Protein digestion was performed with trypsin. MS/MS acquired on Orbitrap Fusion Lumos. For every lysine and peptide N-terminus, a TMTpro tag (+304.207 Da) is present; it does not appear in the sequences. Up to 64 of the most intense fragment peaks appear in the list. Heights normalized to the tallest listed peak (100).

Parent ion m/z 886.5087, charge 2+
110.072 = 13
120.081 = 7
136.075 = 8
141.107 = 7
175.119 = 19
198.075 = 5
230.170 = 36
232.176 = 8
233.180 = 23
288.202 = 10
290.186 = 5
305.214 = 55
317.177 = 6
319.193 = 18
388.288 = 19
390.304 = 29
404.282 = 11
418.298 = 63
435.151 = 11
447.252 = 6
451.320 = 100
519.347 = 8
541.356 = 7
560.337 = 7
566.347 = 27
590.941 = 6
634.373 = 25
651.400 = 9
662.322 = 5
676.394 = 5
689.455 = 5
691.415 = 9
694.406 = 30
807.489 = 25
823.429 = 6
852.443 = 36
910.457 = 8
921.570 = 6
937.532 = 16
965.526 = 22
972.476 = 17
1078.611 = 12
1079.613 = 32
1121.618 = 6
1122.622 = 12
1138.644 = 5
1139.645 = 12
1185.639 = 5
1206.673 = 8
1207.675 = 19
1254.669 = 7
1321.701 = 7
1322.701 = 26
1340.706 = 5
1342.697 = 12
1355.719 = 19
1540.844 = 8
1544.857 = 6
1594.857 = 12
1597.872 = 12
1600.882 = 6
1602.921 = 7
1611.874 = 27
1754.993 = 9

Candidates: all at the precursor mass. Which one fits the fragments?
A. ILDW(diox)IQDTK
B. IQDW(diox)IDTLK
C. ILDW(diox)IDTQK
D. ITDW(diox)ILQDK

Best fit: D

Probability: 0.90
Matched peaks:
451.32,y1
418.30,b1
305.21,tag ion
852.44,b4
694.41,y3
390.30,a1
566.35,y2
634.37,b3
807.49,y4
965.53,b5
937.53,a5
1078.61,b6
435.15,internal TDW(diox)
519.35,b2
1206.67,b7
1321.70,b8
1121.62,y6-NH3
1138.64,y6
676.39,y3-H2O